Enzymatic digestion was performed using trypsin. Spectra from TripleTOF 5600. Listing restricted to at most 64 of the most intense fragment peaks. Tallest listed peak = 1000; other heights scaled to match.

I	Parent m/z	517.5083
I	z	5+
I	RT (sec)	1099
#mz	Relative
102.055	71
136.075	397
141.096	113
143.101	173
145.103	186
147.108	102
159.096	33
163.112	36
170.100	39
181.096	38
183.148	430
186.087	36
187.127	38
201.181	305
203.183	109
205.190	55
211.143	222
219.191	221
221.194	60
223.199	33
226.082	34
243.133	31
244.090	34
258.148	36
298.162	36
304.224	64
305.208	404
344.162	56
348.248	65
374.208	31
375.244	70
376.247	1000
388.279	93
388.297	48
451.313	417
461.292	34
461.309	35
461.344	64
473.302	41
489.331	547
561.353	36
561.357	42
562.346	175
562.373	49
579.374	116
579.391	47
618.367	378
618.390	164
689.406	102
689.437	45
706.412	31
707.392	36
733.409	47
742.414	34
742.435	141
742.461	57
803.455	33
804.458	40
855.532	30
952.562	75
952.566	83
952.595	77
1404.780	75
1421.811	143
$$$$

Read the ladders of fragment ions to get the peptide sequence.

The uncharged mass of the precursor at m/z 517.5083 (5+) is 2582.505 Da.

The y series goes from the C-terminus, and its starting value is water plus a proton (19.018):
y1 451.313: +432.295 = K(+304.21)
y2 579.374: +128.061 = Q
y3 742.435: +163.061 = Y
y4 855.532: +113.097 = L/I
y5 952.566: +97.034 = P
End of the y ladder to MH+: 1630.95 = a gap that this step does not resolve

The b ions, taken from the N-terminus, build up from a proton (1.007):
b1 376.247: +375.240 = A with the terminal +304.21
b2 489.331: +113.084 = L/I
b3 618.367: +129.036 = E
b4 689.406: +71.039 = A
b5 803.455: +114.049 = N
b? 1421.811: +618.356 = a gap that this step does not resolve

Between the cleavages of b 1421.811 and y 952.566, by the precursor mass: 210.14 = a gap consistent with L/I + P

From these steps alone: [iTRAQ8plex]-ALEAN<gap 618.356><gap 210.14>PLYQK[iTRAQ8plex]. I and L are not distinguished.

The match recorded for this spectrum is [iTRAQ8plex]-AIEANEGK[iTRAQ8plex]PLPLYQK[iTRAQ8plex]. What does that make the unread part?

The gap of 618.356 is EGK[iTRAQ8plex], calculated 618.364.
The gap of 210.14 is PL, calculated 210.137.
The peptide's calculated mass is 2582.520 Da.

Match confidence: 99%
Fragment annotation: immonium E = 102.055; immonium Y = 136.075; internal-PL-CO = 183.148; internal-AN = 186.087; internal-PL = 211.143; internal-NE-H2O = 226.082; internal-IE = 243.133; internal-NE = 244.090; intact tag = 305.208; a1 = 348.248; internal-PLY = 374.208; b1 = 376.247; y1 = 451.313; a2 = 461.344; b2 = 489.331; y2-NH3 = 562.346; y2 = 579.374; b3 = 618.367; b4 = 689.406; internal-NEGK[iTRAQ8plex] = 733.409; y3 = 742.435; b5 = 803.455; y4 = 855.532; y5 = 952.566; b8-NH3 = 1404.780; b8 = 1421.811